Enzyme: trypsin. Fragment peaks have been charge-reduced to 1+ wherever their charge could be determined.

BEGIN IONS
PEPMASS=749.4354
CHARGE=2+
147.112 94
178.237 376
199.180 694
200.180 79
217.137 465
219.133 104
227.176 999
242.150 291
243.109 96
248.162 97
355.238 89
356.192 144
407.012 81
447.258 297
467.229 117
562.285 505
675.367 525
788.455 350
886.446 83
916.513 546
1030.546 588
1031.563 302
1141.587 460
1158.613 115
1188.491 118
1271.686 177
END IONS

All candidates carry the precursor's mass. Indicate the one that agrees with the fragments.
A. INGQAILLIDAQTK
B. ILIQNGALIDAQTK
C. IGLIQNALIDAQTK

Answer: B
Match counts for b and y ions: 6 for A, 11 for B and 6 for C.

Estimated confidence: almost certain
Fragment annotation: y1 147.112; a2 199.180; b2 227.176; internal IQ 242.150; internal QN 243.109; y2 248.162; internal IQN 356.192; y4 447.258; y5 562.285; y6 675.367; y7 788.455; y9 916.513; y10 1030.546; y11-NH3 1141.587; y11 1158.613; y12 1271.686